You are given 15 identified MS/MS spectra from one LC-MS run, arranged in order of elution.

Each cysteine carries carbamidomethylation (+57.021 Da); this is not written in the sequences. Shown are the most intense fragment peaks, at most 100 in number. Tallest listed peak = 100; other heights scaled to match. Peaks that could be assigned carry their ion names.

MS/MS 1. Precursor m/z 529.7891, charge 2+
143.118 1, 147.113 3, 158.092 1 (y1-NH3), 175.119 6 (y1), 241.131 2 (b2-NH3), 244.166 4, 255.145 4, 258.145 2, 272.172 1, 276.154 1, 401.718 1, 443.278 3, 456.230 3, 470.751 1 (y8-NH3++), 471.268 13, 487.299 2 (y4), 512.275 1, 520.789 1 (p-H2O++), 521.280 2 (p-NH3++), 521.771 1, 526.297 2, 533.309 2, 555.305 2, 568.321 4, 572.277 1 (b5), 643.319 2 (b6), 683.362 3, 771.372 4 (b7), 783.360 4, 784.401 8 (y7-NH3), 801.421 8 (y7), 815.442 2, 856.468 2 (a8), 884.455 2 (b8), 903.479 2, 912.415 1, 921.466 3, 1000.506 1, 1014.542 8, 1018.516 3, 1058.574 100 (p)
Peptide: TRGQEAQLR
Probability correct: 99%
Modifications: none; Error: +0.7 ppm; Share of listed intensity explained: 66%; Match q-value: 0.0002; From protein: Nuclear receptor-interacting protein 2 (NRIP2, Q9BQI9); Residues the ladder does not order: T1-R2, G3-E5
Apparently also in the isolation window: RGGSLPPHTQVHGSR/3 at m/z 529.28, with y4 456.230, b5 471.268, b6 568.321, y6 683.362, b9 903.479, y8 921.466, y9 1018.516

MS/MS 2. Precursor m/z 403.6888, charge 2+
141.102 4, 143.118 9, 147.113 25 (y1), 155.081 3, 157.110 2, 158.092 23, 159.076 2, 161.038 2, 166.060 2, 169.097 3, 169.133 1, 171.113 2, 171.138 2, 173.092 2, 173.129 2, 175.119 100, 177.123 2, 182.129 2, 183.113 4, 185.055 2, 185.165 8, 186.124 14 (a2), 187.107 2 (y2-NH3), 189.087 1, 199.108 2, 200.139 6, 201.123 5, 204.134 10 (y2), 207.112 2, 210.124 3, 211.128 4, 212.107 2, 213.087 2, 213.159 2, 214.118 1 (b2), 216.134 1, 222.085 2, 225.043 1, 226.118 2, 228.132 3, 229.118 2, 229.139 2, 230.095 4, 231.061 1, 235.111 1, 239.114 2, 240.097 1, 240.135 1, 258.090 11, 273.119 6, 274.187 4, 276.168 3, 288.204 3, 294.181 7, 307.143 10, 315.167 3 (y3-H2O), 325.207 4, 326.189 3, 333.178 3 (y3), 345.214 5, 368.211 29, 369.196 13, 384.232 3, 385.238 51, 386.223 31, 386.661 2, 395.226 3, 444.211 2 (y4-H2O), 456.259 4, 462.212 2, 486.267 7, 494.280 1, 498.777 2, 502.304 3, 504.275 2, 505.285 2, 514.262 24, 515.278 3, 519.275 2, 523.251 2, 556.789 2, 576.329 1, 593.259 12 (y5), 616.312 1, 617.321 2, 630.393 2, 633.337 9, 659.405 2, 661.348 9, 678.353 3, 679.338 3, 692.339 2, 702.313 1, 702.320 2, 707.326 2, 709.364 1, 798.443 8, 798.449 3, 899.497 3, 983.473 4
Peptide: NVMEEGK
Probability correct: 90%
Modifications: none; Error: -1.2 ppm; Share of listed intensity explained: 12%; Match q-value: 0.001; From protein: Coatomer subunit beta' (COPB2, P35606); Residues the ladder does not order: N1-V2, M3-E4

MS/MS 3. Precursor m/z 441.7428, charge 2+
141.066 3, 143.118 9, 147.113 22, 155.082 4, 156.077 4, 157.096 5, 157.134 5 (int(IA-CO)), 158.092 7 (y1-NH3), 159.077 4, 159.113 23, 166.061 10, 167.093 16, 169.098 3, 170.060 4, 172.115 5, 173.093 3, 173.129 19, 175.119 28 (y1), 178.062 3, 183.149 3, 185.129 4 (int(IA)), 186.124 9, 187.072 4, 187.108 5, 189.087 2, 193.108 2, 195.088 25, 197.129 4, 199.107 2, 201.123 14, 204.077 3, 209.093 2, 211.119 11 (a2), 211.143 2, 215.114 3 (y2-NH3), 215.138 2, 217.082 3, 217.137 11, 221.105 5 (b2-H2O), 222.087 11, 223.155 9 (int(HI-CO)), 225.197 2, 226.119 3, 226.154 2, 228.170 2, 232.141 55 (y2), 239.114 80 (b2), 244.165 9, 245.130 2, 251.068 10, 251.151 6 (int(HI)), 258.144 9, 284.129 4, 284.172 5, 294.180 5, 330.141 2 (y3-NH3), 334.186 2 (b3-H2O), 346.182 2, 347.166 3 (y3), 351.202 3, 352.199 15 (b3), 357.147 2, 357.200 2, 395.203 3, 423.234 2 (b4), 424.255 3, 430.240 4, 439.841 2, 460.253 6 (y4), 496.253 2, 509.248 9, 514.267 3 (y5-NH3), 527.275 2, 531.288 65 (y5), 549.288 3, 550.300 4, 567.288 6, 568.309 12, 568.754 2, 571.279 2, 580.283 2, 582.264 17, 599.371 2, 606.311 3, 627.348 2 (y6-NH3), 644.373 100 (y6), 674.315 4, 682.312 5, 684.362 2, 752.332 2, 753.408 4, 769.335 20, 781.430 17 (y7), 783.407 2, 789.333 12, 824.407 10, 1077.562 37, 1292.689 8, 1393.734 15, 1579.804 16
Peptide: THIALDGR
Probability correct: 99%
Modifications: none; Error: -1.0 ppm; Share of listed intensity explained: 45%; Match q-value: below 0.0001; From protein: Integrin beta-3 (ITGB3, P05106); Residues the ladder does not order: none

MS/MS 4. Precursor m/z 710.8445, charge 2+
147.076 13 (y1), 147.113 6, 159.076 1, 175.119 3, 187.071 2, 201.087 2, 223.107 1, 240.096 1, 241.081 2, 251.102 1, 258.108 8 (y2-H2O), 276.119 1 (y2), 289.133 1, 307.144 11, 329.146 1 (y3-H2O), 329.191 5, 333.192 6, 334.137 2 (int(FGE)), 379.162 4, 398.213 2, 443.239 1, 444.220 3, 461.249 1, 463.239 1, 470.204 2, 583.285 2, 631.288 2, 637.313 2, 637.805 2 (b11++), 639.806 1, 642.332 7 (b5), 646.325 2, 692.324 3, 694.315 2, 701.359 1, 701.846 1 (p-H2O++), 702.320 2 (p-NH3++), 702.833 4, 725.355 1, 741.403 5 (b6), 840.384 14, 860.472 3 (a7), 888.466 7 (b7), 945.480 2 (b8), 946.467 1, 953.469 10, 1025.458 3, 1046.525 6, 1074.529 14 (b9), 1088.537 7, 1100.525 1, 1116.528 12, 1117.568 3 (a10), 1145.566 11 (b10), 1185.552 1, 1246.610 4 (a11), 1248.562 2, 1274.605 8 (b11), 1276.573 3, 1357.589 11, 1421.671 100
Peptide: RKQNDVFGEAEQ
Probability correct: 99%
Modifications: none; Error: +0.1 ppm; Share of listed intensity explained: 27%; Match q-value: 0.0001; From protein: Rab GDP dissociation inhibitor alpha (GDI1, P31150); Residues the ladder does not order: R1-D5
Apparently also in the isolation window: GSPRPTEDLYCK/2 at m/z 711.84, with y1 147.113, y2 307.144, b4 398.213, y3 470.204, y4 583.285, b7 725.355, b8 840.384, b9 953.469, y8 1025.458, b10 1116.528

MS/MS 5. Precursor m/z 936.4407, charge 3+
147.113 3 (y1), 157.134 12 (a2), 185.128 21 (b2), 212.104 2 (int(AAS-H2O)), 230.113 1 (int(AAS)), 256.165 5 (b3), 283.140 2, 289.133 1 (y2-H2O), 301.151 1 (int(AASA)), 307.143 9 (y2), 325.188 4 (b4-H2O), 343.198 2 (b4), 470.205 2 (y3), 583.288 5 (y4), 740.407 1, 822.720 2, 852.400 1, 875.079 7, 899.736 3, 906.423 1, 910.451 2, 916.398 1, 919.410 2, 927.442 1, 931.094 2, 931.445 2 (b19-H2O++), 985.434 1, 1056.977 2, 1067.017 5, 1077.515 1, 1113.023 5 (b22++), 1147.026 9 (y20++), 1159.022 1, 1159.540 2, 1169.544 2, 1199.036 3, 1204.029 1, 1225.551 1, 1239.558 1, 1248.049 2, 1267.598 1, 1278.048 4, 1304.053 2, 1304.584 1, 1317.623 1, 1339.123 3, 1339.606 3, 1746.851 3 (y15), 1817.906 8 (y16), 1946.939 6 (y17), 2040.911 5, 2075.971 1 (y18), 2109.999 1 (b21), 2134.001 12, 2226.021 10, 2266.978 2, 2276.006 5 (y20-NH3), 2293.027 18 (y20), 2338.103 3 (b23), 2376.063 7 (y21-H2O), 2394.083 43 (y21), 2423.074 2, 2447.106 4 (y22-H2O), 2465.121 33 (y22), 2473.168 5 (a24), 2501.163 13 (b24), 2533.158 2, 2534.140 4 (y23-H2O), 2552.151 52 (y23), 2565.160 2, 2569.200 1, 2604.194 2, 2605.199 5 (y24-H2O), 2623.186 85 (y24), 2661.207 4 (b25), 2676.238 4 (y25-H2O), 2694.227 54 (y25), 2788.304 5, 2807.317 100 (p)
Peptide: IAASATCGEEAPARGSPRPTEDLYCK
Probability correct: 99%
Modifications: only the fixed ones; Error: -0.4 ppm; Share of listed intensity explained: 83%; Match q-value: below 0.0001; From protein: Laminin subunit alpha-5 (LAMA5, O15230); Residues the ladder does not order: C7-G8, P12-E21

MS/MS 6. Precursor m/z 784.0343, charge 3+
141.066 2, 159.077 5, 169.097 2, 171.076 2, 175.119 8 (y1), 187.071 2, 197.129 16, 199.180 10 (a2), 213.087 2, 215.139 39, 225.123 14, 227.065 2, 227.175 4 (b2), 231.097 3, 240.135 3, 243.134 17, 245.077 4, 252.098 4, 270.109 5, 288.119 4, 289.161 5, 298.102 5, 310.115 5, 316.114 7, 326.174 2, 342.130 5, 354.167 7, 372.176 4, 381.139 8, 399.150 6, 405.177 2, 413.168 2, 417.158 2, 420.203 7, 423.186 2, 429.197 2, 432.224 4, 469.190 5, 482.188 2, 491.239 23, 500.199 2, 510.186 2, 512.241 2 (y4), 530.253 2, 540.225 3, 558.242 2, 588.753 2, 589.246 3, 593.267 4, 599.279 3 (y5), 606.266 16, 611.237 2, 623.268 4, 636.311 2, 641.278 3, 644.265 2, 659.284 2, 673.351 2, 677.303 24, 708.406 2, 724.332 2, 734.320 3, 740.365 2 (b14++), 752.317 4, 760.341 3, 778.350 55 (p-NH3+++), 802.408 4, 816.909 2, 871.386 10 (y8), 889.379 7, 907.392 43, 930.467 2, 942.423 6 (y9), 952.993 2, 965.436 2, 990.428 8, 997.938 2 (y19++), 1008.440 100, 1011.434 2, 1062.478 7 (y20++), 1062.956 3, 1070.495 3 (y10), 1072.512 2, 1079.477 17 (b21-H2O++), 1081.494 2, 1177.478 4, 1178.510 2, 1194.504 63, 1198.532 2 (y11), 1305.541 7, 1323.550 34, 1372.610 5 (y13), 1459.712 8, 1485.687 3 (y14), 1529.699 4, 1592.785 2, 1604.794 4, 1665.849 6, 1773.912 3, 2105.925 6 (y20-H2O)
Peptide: LLEGEDAHLSSQQASGQSYSSR
Probability correct: 99%
Modifications: none; Error: -0.9 ppm; Share of listed intensity explained: 19%; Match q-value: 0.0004; From protein: Keratin, type I cytoskeletal 16 (KRT16, P08779); Residues the ladder does not order: G4-H8, S15-Q17, Y19-S21
Apparently also in the isolation window: ELEDATETADAMNR/2 at m/z 783.34, with b2 243.134, y2 289.161, b3 372.176, y3 420.203, y4 491.239, b5 558.242, y5 606.266, b6 659.284, y6 677.303, b8 889.379, y8 907.392, y9 1008.440, y11 1194.504, y12 1323.550

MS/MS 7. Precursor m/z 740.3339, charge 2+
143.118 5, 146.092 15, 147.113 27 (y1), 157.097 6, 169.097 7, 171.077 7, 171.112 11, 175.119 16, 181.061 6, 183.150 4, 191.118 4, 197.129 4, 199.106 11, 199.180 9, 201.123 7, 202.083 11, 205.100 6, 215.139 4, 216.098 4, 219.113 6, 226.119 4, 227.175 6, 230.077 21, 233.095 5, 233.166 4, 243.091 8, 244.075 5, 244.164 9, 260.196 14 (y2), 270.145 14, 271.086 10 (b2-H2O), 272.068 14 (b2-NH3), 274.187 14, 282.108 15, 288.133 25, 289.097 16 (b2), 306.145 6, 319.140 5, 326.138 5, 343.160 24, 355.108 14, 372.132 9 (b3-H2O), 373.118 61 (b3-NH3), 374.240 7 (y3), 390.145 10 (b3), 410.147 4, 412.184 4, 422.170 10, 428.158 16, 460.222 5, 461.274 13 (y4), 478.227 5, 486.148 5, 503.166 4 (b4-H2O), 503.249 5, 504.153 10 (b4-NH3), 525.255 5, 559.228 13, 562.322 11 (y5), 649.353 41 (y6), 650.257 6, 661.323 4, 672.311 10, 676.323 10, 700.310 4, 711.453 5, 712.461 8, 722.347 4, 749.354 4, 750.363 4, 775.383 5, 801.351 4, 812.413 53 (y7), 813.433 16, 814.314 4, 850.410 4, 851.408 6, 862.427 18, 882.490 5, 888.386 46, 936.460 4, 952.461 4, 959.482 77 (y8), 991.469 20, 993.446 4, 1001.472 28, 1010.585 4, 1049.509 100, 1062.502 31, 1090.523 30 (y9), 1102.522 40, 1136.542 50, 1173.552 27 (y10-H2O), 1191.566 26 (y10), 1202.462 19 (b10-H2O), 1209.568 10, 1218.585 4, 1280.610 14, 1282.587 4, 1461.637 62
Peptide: QCTMFYSTSNIK
Probability correct: 99%
Modifications: only the fixed ones; Error: -0.1 ppm; Share of listed intensity explained: 34%; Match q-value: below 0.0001; From protein: Complement C5 (C5, P01031); Residues the ladder does not order: Q1-C2
Apparently also in the isolation window: TPAFAESVTEGDVR/2 at m/z 739.86, with y1 175.119, b2 199.106, b3 270.145, y2 274.187, y6 676.323, y8 862.427, y9 991.469, y10 1062.502, y11 1209.568, y12 1280.610

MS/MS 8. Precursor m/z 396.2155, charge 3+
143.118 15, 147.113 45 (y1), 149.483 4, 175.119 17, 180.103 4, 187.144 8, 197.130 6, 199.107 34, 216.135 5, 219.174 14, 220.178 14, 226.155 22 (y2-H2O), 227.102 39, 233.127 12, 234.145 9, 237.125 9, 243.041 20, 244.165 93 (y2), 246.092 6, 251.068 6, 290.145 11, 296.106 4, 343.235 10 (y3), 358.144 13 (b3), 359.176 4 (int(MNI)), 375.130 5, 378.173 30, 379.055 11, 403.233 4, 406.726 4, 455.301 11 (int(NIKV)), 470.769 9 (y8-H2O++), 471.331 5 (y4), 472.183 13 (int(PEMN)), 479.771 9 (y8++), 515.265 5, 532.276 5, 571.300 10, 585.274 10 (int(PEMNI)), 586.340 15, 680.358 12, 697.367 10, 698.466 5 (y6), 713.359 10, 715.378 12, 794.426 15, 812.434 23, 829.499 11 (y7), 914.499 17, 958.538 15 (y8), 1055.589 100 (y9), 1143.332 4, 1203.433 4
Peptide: MPEMNIKVPK
Probability correct: 99%
Modifications: none; Error: -0.3 ppm; Share of listed intensity explained: 46%; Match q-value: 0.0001; From protein: Neuroblast differentiation-associated protein AHNAK (AHNAK, Q09666); Residues the ladder does not order: N5-I6

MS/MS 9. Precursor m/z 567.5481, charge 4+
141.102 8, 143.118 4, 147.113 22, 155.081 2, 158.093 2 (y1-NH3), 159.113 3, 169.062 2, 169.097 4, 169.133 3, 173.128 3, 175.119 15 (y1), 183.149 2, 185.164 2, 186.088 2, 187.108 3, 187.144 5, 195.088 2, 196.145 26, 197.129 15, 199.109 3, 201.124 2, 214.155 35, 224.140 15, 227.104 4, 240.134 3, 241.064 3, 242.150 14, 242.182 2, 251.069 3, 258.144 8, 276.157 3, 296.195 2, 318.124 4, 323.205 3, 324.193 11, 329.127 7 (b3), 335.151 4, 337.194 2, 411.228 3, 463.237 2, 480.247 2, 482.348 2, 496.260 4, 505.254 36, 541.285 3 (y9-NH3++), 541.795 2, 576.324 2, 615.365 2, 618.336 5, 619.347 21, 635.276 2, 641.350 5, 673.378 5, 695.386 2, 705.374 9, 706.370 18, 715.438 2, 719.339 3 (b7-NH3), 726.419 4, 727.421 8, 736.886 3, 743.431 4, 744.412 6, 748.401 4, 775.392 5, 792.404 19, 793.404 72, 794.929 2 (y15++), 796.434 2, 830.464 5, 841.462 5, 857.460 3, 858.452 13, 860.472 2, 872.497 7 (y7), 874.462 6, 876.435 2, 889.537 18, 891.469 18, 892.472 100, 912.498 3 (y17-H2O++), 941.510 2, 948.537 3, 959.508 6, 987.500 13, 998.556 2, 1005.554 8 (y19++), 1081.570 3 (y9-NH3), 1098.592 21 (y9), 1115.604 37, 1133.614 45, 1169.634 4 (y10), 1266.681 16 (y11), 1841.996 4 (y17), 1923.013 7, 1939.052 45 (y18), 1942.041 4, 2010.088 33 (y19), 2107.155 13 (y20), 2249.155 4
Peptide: CPAPPRGPPAPAPEVEELARR
Probability correct: 99%
Modifications: only the fixed ones; Error: -0.3 ppm; Share of listed intensity explained: 20%; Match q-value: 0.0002; From protein: Nestin (NES, P48681); Residues the ladder does not order: P5-R6, G7-A10, P13-E14, V15-R20

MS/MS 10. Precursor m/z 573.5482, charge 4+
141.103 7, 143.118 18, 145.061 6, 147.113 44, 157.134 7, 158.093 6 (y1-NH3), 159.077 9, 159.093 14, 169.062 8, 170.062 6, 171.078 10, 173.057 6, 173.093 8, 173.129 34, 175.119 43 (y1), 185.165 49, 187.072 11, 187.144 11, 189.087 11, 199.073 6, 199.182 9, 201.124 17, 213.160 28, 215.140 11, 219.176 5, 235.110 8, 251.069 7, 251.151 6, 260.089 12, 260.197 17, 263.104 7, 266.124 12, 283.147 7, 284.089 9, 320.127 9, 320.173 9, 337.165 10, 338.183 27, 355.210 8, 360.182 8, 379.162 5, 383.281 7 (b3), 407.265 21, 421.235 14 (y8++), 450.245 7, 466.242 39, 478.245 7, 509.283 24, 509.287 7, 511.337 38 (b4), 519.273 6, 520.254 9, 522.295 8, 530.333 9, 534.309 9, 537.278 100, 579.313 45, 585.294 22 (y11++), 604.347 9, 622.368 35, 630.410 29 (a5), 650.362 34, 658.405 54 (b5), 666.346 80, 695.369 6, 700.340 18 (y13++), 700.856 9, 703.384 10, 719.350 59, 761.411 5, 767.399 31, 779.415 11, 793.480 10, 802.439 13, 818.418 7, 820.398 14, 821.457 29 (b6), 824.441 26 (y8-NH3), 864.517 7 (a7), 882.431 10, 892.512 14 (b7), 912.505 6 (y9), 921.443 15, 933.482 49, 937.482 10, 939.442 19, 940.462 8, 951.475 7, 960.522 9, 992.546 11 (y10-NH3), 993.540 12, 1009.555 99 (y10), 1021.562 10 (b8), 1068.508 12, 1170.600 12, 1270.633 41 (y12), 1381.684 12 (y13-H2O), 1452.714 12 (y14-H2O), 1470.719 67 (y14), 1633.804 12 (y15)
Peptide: RLLQFYAETCPAPERGGAVR
Probability correct: 99%
Modifications: only the fixed ones; Error: -0.2 ppm; Share of listed intensity explained: 31%; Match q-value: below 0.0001; From protein: Unconventional myosin-Ic (MYO1C, O00159); Residues the ladder does not order: R1-L3, P13-V19

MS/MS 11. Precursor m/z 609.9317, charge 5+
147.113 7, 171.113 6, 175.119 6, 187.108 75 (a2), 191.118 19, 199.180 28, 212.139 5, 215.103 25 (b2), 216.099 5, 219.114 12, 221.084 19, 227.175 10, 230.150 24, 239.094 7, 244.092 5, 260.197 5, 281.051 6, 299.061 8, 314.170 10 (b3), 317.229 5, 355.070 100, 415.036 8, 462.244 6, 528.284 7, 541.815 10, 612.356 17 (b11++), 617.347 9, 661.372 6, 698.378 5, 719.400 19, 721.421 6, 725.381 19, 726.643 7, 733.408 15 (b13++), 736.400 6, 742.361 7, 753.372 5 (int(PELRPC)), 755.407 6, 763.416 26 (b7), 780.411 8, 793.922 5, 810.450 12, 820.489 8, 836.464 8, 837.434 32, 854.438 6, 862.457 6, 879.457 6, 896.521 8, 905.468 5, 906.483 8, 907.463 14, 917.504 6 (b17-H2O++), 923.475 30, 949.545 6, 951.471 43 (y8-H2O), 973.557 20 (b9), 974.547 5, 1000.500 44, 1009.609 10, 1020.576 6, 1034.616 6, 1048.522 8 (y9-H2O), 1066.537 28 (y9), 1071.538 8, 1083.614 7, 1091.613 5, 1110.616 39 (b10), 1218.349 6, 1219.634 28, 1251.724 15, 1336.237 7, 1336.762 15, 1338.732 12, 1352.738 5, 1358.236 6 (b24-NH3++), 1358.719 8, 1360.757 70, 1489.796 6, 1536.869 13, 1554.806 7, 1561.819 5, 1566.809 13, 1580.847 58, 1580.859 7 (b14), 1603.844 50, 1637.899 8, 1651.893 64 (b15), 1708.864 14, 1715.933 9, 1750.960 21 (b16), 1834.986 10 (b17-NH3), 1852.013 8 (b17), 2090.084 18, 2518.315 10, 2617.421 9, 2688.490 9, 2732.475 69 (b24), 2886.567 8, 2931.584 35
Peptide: DVVVGRHPLHLLEDAVTKPELRPCPTP
Probability correct: 99%
Modifications: only the fixed ones; Error: -0.3 ppm; Share of listed intensity explained: 32%; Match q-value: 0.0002; From protein: Agrin (AGRN, O00468); Residues the ladder does not order: D1-V2, V4-H7, P8-L9, L12-E13, P19-C24, P25-P27

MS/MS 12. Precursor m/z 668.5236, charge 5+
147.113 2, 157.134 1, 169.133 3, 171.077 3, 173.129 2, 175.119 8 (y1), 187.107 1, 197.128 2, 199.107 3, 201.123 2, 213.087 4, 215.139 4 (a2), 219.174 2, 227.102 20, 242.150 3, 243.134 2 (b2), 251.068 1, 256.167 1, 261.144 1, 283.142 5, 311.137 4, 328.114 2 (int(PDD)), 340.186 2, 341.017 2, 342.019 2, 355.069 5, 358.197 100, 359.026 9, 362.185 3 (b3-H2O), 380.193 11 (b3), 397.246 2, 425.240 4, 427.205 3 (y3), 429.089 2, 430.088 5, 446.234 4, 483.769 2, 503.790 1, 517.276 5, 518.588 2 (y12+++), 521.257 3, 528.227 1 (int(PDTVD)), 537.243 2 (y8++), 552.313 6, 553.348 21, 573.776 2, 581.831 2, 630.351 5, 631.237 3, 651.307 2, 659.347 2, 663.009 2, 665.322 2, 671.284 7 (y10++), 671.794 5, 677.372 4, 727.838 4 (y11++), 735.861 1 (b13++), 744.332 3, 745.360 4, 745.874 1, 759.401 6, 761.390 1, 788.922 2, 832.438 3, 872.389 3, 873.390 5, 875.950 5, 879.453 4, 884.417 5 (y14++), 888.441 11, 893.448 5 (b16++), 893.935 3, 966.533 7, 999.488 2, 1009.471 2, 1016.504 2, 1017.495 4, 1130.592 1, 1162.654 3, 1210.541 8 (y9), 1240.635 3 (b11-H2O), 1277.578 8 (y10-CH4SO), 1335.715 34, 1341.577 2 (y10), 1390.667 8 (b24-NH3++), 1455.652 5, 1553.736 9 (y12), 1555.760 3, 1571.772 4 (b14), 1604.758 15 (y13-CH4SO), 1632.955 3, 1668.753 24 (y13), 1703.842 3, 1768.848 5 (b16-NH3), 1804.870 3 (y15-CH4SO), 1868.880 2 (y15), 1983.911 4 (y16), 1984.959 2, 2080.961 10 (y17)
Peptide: ELHPVLKNPDDPDTVDVIMHM[+15.9949]LDRDHDR
Probability correct: 98%
Modifications: oxidation on M21; Error: -0.1 ppm; Share of listed intensity explained: 30%; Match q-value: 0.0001; From protein: Filaggrin-2 (FLG2, Q5D862); Residues the ladder does not order: E1-L2, P4-D11, M21-D25, H26-D27

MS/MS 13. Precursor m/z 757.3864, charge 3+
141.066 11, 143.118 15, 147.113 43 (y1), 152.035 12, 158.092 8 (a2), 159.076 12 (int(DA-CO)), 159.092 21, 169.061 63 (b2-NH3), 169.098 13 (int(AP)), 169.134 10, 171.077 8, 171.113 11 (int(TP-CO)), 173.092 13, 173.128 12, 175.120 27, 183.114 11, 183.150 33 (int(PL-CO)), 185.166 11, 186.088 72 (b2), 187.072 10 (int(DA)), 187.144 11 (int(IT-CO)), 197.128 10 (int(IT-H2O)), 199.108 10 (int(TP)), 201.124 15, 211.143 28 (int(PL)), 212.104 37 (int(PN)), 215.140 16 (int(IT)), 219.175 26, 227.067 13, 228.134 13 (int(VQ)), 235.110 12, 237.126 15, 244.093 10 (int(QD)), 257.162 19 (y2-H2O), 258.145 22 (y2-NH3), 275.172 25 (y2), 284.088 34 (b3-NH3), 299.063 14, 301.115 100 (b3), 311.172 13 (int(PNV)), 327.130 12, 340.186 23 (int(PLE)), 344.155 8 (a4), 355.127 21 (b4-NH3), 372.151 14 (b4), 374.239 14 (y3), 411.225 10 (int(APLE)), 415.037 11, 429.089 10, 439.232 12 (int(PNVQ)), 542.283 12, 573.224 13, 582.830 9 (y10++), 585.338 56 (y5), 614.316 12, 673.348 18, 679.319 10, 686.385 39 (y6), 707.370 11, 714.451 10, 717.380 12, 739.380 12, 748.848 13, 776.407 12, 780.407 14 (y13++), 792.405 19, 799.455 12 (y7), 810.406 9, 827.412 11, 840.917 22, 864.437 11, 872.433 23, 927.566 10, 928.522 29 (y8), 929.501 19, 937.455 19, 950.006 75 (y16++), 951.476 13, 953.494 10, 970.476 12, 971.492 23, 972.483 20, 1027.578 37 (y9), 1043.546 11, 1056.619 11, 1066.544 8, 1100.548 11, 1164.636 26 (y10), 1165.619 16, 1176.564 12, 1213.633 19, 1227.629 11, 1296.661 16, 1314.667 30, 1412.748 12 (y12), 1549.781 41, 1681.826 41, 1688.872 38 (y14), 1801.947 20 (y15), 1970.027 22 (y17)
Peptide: GQDAPLEFTFHVEITPNVQK
Probability correct: 99%
Modifications: none; Error: -0.2 ppm; Share of listed intensity explained: 56%; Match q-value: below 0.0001; From protein: Microtubule-associated protein tau (MAPT, P10636); Residues the ladder does not order: G1-Q2, T9-F10, P16-N17

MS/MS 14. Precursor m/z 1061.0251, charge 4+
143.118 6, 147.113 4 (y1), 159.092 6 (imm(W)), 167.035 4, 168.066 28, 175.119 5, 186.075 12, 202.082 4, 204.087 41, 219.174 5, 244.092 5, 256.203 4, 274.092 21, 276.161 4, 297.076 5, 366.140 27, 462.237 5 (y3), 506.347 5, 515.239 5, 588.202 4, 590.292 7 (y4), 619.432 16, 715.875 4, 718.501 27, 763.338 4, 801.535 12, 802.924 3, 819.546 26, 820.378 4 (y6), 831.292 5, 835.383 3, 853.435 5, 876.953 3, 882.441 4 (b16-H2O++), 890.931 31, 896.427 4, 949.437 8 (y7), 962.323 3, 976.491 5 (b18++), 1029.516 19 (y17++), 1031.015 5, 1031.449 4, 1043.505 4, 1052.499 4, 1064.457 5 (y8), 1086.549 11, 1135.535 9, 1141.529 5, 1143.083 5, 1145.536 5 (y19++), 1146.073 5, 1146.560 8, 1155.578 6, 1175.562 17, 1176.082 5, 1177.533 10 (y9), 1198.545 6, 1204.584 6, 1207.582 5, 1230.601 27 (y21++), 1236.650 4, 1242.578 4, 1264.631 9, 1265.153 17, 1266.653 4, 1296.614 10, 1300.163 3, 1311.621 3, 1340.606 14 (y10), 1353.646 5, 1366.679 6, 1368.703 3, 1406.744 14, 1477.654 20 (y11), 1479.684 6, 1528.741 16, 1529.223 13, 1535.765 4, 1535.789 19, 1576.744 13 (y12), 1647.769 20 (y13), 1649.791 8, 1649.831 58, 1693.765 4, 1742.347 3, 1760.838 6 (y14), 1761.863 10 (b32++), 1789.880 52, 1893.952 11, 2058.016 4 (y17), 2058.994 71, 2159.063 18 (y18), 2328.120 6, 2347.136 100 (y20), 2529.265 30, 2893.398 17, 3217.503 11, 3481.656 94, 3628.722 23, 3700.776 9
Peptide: LKHLIVTPSGCGEQNM[+15.9949]IGMTPTVIAVHYLDETEQWEK
Probability correct: 98%
Modifications: oxidation on M16; Error: +1.7 ppm; Share of listed intensity explained: 24%; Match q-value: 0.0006; From protein: Complement C3 (C3, P01024); Residues the ladder does not order: L1-M16, P21-V23, W35-E36

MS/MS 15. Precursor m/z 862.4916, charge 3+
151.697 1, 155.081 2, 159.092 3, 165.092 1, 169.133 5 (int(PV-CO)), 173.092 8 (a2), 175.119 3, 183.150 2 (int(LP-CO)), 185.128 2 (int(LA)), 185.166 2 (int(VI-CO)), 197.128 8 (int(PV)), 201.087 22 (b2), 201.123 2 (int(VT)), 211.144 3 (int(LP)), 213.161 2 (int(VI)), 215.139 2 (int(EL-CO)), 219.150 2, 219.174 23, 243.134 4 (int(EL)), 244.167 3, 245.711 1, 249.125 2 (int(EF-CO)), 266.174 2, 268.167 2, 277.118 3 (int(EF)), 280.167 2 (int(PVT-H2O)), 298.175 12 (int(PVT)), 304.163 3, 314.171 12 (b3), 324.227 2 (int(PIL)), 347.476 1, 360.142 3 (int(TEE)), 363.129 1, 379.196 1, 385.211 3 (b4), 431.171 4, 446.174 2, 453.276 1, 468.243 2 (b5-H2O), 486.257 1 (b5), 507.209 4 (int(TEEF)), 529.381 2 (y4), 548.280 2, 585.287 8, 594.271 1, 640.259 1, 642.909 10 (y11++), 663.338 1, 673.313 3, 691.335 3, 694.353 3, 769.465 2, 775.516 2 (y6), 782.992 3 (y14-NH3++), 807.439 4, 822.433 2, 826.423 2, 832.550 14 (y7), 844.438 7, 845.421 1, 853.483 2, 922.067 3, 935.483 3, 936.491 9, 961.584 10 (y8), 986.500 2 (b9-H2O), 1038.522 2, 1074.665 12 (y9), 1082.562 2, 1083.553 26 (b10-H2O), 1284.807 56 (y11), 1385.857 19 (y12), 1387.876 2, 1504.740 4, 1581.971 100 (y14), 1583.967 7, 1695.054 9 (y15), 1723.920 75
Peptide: AELATEEFLPVTPILEGFVILRK
Probability correct: 99%
Modifications: none; Error: +0.5 ppm; Share of listed intensity explained: 65%; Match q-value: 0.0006; From protein: 26S proteasome non-ATPase regulatory subunit 2 (PSMD2, Q13200); Residues the ladder does not order: A1-E2, E6-F8, P10-V11, P13-I14, F18-V19, I20-K23

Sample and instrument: The biological material was derived from Homo sapiens. The study compares the glomerular proteome of two forms of C3 glomerulopathy, dense deposit disease and C3 glomerulonephritis, to explain why deposits appear dense only in dense deposit disease. Glomeruli were laser-microdissected from kidney biopsies of patient cases and controls and analysed by label-free LC-MS/MS. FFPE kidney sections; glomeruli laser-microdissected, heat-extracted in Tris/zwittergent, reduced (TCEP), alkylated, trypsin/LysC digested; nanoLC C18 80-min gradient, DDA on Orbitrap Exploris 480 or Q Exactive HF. The sample: material: laser-microdissected glomeruli (FFPE kidney biopsy); clinical group: C3 glomerulonephritis. Peptides were produced with trypsin as the protease.